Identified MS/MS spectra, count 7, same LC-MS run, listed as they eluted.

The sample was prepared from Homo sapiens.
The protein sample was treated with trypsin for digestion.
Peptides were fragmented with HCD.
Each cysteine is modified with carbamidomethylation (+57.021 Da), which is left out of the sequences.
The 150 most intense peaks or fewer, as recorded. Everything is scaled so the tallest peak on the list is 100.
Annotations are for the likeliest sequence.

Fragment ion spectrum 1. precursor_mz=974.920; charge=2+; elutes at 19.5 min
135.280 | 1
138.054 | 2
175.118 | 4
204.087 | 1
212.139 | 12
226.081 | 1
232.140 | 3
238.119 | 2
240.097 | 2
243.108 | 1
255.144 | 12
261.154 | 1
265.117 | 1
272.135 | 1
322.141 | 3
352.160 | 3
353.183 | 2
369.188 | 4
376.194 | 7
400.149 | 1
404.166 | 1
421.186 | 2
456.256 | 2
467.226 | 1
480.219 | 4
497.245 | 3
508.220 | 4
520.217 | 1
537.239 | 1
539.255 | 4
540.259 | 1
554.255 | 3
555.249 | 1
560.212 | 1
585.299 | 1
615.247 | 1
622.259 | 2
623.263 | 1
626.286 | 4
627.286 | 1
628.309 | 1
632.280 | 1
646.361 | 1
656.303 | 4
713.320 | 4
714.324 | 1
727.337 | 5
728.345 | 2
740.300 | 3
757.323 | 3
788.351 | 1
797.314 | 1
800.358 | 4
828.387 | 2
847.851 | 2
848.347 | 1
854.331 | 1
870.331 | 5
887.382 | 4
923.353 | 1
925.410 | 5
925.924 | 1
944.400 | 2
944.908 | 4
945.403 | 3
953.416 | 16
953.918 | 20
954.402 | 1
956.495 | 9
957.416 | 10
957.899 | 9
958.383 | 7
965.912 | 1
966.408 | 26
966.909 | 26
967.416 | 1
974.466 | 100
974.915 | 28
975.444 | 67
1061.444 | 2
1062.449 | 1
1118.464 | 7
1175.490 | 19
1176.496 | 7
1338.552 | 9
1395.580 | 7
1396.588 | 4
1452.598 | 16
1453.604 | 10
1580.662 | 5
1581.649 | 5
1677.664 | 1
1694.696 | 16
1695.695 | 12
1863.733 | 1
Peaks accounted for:
  175.118 y1
  232.140 y2
  238.119 b2-NH3
  243.108 internal NQ
  255.144 b2
  272.135 internal R[+0.9840]N
  352.160 b3-NH3
  369.188 b3
  376.194 y4
  480.219 b4-NH3
  497.245 b4
  537.239 b5-NH3
  539.255 y5
  540.259 y5+i
  626.286 y6
  627.286 y6+i
  713.320 y7
  714.324 y7+i
  757.323 b7-NH3
  800.358 y8
  847.851 y18²⁺
  848.347 y18²⁺+i
  887.382 y9
  957.416 b10-H2O
  965.912 parent-H2O²⁺
  966.408 parent-NH3²⁺
  966.909 parent-NH3²⁺+i
  967.416 parent-NH3²⁺+2i
  974.915 parent²⁺
  1061.444 y11
  1062.449 y11+i
  1118.464 y12
  1175.490 y13
  1176.496 y13+i
  1338.552 y14
  1395.580 y15
  1396.588 y15+i
  1452.598 y16
  1453.604 y16+i
  1580.662 y17
  1677.664 y18-NH3
  1694.696 y18
  1695.695 y18+i
Top candidate: PR[+0.9840]NQGGYGGSSSSSSYGSGR (secure)
Calculated monoisotopic mass: 1947.8307 Da
Order not fixed by the main ion series: P1-R2, G17-S18

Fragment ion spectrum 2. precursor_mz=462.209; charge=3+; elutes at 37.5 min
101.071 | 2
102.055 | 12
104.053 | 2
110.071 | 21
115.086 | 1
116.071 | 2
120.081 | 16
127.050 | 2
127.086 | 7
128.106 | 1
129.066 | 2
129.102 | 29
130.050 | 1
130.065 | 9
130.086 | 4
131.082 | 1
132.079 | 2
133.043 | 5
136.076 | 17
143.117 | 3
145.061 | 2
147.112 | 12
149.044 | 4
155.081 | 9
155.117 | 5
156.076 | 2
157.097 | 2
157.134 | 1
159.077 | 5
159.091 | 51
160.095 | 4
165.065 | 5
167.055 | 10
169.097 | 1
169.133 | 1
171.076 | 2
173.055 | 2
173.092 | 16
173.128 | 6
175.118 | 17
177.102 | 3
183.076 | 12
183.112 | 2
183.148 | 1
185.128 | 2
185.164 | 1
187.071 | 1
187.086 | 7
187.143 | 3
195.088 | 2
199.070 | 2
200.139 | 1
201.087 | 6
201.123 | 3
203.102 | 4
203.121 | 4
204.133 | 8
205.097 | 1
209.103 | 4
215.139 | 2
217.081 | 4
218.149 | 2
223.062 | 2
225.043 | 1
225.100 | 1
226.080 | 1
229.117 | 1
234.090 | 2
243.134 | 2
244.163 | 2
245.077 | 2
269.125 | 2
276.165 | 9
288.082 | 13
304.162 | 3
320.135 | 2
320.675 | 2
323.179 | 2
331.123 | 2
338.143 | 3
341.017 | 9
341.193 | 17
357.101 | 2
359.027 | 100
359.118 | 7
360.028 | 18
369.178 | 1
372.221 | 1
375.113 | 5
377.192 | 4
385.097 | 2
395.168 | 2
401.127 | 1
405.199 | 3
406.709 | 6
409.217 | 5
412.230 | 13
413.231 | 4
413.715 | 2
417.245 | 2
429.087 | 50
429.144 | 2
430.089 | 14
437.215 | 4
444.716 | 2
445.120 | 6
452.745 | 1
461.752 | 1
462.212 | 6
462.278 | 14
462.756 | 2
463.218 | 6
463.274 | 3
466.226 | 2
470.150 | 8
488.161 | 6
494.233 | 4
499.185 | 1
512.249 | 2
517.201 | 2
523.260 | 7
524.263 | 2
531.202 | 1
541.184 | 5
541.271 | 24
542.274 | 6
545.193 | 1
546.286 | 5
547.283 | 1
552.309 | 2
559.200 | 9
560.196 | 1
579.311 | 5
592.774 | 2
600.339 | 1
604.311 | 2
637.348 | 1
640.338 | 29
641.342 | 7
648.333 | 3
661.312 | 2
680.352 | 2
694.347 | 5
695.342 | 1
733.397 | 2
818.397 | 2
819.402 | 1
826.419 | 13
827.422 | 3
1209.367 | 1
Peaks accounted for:
  102.055 immonium E
  110.071 immonium H
  129.102 y1-H2O
  130.086 y1-NH3
  147.112 y1
  159.091 immonium W
  160.095 immonium W+i
  204.133 y2
  320.135 internal EAH-H2O
  320.675 y6²⁺
  338.143 internal EAH
  341.193 y3
  395.168 internal EAHG
  405.199 y7-NH3²⁺
  412.230 y4
  413.231 y4+i
  413.715 y7²⁺
  437.215 internal VEAH
  462.212 parent³⁺
  523.260 y5-H2O
  524.263 y5-H2O+i
  541.271 y5
  542.274 y5+i
  640.338 y6
  641.342 y6+i
  826.419 y7
  827.422 y7+i
Top candidate: [+43.0058]-ASNGDAWVEAHGK (probable)
Calculated monoisotopic mass: 1383.6167 Da
Order not fixed by the main ion series: A1-A6

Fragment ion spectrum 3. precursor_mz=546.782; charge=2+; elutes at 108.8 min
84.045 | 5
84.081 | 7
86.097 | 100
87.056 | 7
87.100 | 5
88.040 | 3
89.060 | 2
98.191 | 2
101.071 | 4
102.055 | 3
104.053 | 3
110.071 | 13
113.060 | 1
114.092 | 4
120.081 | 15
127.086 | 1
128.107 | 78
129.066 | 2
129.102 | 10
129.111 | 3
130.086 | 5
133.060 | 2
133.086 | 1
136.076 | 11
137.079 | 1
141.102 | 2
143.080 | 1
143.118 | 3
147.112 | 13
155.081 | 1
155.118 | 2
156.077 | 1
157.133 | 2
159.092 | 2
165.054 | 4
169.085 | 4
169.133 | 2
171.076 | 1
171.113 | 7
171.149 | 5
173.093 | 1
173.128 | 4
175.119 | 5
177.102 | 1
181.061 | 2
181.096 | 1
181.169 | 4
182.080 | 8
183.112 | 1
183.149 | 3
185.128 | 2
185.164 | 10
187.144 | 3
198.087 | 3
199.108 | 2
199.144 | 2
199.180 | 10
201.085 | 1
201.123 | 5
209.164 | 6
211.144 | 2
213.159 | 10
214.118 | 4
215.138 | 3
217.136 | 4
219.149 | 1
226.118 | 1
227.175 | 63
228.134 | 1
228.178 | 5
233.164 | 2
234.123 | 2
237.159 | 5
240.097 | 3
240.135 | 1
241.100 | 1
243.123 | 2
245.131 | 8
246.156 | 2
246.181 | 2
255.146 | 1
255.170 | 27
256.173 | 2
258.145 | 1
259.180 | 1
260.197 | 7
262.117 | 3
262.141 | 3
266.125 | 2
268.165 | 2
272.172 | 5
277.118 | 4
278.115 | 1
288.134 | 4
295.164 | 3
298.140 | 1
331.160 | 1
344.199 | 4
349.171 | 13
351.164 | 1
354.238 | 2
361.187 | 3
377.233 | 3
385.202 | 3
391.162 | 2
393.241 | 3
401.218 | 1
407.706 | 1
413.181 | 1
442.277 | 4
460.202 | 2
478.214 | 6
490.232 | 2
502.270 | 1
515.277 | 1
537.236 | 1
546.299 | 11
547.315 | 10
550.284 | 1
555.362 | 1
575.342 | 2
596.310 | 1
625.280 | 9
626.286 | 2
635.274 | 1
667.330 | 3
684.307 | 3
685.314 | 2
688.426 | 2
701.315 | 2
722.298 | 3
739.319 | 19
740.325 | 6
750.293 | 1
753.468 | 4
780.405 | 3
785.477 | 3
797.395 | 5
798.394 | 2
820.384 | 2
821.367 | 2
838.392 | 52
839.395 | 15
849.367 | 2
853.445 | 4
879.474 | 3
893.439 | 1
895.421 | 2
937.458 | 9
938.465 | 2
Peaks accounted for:
  84.045 immonium E-H2O
  84.081 immonium K-NH3
  86.097 immonium L/I
  87.056 immonium N
  87.100 immonium L/I+i
  88.040 immonium D
  102.055 immonium E
  120.081 immonium F
  128.107 a1
  129.102 y1-H2O
  129.111 a1+i
  130.086 y1-NH3
  147.112 y1
  171.149 internal VV-CO
  199.144 internal VV
  214.118 internal VN
  227.175 a2
  228.178 a2+i
  234.123 internal NF-CO
  237.159 b2-H2O
  255.170 b2
  256.173 b2+i
  262.117 internal NF
  262.141 y2
  277.118 internal FE
  331.160 y3-H2O
  349.171 y3
  354.238 b3
  361.187 internal VNF
  391.162 internal NFE
  460.202 y4-H2O
  478.214 y4
  490.232 internal VNFE
  625.280 y5
  626.286 y5+i
  722.298 y6-NH3
  739.319 y6
  740.325 y6+i
  820.384 y7-H2O
  821.367 y7-NH3
  838.392 y7
  839.395 y7+i
  937.458 y8
  938.465 y8+i
Top candidate: [+42.0106]-LVVNFESDK (secure)
Calculated monoisotopic mass: 1091.5499 Da
Order not fixed by the main ion series: none

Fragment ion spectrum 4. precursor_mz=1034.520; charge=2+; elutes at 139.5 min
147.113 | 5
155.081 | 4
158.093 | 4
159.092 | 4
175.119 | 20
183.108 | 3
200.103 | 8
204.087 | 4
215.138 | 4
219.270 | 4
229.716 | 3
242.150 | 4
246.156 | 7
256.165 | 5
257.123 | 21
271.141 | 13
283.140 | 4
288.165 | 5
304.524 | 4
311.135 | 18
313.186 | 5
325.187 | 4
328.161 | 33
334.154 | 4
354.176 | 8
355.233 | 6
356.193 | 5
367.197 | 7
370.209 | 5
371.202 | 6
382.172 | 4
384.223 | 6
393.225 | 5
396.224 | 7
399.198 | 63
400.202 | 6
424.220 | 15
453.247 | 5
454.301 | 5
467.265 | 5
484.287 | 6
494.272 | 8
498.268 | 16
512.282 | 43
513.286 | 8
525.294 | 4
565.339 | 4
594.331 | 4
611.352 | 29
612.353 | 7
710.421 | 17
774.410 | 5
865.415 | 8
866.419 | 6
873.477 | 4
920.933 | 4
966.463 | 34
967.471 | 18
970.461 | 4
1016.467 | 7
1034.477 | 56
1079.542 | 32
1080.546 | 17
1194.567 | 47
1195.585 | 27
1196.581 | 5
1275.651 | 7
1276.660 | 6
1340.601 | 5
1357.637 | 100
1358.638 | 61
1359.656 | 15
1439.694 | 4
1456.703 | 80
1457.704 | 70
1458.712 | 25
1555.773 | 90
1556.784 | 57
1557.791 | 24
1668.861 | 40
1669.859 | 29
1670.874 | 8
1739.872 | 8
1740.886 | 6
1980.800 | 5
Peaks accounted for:
  158.093 y1-NH3
  175.119 y1
  200.103 internal AQ
  215.138 internal IT
  246.156 y2
  256.165 internal AAI
  257.123 b3
  271.141 internal AQA
  311.135 b4-NH3
  328.161 b4
  355.233 internal AAIV
  371.202 a5
  382.172 b5-NH3
  384.223 internal QAAI
  393.225 y3
  399.198 b5
  400.202 b5+i
  484.287 a6
  494.272 y4
  512.282 b6
  513.286 b6+i
  611.352 b7
  612.353 b7+i
  710.421 b8
  865.415 y7
  866.419 y7+i
  873.477 b9
  966.463 y8
  967.471 y8+i
  1079.542 y9
  1080.546 y9+i
  1194.567 y10
  1340.601 y11-NH3
  1357.637 y11
  1358.638 y11+i
  1456.703 y12
  1457.704 y12+i
  1458.712 y12+2i
  1555.773 y13
  1556.784 y13+i
  1557.791 y13+2i
  1668.861 y14
  1669.859 y14+i
  1670.874 y14+2i
Top candidate: GAQAAIVVYDITNQETFAR via the M+1 peak (probable)
Calculated monoisotopic mass: 2066.0433 Da
Order not fixed by the main ion series: G1-Q3, N13-E15

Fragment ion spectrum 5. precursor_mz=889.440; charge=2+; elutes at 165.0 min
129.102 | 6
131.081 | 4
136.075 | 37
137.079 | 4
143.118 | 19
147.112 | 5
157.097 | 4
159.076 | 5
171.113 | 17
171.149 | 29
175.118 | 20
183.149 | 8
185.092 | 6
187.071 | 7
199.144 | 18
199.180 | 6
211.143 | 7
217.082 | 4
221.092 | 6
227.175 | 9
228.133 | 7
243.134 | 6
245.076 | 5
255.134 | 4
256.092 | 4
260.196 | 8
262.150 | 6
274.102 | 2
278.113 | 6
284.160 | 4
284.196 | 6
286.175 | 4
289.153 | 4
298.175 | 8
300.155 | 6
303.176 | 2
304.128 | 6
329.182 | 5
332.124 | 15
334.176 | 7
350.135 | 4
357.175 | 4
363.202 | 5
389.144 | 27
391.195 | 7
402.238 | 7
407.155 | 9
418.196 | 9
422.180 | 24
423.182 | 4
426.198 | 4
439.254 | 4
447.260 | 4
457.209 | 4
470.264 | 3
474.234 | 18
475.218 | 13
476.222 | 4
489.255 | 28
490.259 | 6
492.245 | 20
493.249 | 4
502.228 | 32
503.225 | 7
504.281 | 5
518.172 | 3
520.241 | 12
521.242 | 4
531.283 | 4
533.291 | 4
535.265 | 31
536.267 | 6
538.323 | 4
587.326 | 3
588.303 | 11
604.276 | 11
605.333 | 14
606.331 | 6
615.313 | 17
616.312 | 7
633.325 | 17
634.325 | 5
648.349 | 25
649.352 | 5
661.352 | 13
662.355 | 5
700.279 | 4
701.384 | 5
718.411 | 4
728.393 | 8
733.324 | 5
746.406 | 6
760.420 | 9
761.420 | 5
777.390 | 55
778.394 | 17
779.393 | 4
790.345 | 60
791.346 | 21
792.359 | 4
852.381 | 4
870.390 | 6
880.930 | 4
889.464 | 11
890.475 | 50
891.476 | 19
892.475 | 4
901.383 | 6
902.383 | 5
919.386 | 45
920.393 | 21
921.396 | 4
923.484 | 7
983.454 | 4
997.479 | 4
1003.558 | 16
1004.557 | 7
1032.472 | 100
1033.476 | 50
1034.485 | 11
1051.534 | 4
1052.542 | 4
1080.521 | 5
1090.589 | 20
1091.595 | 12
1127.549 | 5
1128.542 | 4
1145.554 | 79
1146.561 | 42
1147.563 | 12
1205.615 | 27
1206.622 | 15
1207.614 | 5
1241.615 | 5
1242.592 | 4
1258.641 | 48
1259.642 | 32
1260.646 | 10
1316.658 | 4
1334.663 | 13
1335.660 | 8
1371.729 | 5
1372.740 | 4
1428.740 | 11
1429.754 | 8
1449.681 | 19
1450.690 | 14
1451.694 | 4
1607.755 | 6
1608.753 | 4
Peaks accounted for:
  136.075 immonium Y
  137.079 immonium Y+i
  143.118 internal GL-CO
  159.076 a2
  171.113 internal GL
  175.118 y1
  187.071 b2
  199.180 internal LL-CO
  217.082 internal ED-CO
  221.092 internal GY
  227.175 internal LL
  243.134 internal LE
  245.076 internal ED
  278.113 internal GYG
  284.196 internal GLL
  300.155 internal LEG
  303.176 y2
  332.124 b3-H2O
  334.176 internal YGL
  350.135 b3
  389.144 b4-H2O
  391.195 internal GYGL
  407.155 b4
  447.260 internal YGLL
  489.255 y3
  490.259 y3+i
  492.245 a5
  493.249 a5+i
  502.228 b5-H2O
  520.241 b5
  521.242 b5+i
  604.276 y4
  615.313 b6-H2O
  616.312 b6-H2O+i
  633.325 b6
  634.325 b6+i
  718.411 a7
  728.393 b7-H2O
  733.324 y5
  746.406 b7
  790.345 y6
  791.346 y6+i
  880.930 parent-NH3²⁺
  901.383 y7-H2O
  902.383 y7-H2O+i
  919.386 y7
  920.393 y7+i
  921.396 y7+2i
  1032.472 y8
  1033.476 y8+i
  1034.485 y8+2i
  1127.549 y9-H2O
  1145.554 y9
  1146.561 y9+i
  1147.563 y9+2i
  1241.615 y10-NH3
  1258.641 y10
  1259.642 y10+i
  1260.646 y10+2i
  1371.729 y11
  1372.740 y11+i
  1428.740 y12
  1429.754 y12+i
Top candidate: EGYGLLILEGEDWQR (secure)
Calculated monoisotopic mass: 1776.8683 Da
Order not fixed by the main ion series: E1-G2

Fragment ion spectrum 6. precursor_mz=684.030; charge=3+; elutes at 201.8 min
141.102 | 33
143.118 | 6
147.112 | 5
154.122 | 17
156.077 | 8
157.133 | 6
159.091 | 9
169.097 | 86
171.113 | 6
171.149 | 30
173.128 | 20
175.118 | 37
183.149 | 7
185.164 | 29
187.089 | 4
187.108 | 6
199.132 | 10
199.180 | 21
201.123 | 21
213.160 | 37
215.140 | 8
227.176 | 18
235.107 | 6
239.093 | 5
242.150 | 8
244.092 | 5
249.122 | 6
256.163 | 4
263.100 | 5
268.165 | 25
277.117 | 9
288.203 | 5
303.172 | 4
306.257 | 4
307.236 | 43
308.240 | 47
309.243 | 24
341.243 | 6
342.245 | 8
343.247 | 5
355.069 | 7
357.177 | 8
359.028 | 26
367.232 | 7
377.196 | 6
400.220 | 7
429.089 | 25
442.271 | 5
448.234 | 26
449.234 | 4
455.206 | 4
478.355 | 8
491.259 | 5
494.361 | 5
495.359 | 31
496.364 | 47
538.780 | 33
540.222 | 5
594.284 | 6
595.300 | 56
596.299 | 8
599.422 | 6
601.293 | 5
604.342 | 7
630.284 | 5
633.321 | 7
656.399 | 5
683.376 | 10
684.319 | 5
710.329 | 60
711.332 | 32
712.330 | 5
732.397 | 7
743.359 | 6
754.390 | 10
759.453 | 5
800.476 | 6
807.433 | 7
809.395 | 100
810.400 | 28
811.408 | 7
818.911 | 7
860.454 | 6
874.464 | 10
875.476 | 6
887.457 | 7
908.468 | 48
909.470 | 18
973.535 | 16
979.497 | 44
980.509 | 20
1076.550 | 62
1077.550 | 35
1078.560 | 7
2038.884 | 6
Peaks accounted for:
  141.102 internal PA-CO
  143.118 internal AV-CO
  169.097 internal PA
  171.113 internal AV
  175.118 y1
  185.164 a2
  199.180 internal IL-CO
  213.160 b2
  227.176 internal IL
  235.107 internal DF-CO
  242.150 internal LQ
  244.092 internal QD
  249.122 internal FT
  263.100 internal DF
  268.165 internal VPA
  357.177 internal LQD
  367.232 internal VPAV
  377.196 y3
  448.234 y4
  449.234 y4+i
  538.780 y10²⁺
  595.300 y5
  596.299 y5+i
  710.329 y6
  711.332 y6+i
  712.330 y6+2i
  809.395 y7
  810.400 y7+i
  811.408 y7+2i
  874.464 b8
  908.468 y8
  909.470 y8+i
  973.535 b9
  979.497 y9
  980.509 y9+i
  1076.550 y10
  1077.550 y10+i
  1078.560 y10+2i
Top candidate: VILQDFTGVPAVVDFAAMR via the M+1 peak (probable)
Calculated monoisotopic mass: 2048.0765 Da
Order not fixed by the main ion series: V1-I2, L3-G8, A17-M18

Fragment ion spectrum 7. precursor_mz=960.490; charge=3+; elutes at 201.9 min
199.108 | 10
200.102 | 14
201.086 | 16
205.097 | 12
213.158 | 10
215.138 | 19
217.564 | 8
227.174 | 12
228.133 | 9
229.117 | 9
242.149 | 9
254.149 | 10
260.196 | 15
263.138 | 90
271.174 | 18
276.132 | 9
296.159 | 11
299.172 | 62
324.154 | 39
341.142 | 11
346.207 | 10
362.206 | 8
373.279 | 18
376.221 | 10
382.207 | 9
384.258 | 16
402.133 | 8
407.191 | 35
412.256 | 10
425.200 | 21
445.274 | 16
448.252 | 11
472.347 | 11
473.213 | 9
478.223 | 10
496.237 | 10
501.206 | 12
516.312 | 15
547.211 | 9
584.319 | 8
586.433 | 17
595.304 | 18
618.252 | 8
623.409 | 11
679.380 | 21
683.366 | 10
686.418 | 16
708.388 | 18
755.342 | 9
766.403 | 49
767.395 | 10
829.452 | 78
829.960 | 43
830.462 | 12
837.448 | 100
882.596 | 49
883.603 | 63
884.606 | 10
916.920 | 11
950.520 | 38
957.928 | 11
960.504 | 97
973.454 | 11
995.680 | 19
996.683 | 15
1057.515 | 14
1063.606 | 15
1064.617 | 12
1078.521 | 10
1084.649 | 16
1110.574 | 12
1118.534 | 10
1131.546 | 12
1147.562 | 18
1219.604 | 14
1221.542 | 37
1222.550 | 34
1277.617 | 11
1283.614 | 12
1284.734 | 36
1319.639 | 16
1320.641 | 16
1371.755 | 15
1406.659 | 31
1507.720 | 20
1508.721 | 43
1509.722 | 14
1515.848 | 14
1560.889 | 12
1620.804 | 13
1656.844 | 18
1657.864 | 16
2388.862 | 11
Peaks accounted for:
  201.086 b2
  296.159 b3-H2O
  299.172 internal AVQ
  324.154 internal PPE
  346.207 y3
  412.256 internal AILN
  425.200 internal PPET
  445.274 y4
  496.237 internal PPETA
  516.312 y5
  595.304 internal PPETAV
  679.380 y6
  766.403 y7
  829.452 y16²⁺
  829.960 y16²⁺+i
  830.462 y16²⁺+2i
  837.448 y8
  950.520 y9
  1063.606 y10
  1064.617 y10+i
  1221.542 b10
  1222.550 b10+i
Top candidate: EAILNDEIYCPPETAVLLASYAVQAK via the M+1 peak (probable)
Calculated monoisotopic mass: 2877.4470 Da
Order not fixed by the main ion series: E1-A2, I3-C10, P11-V16, Q24-K26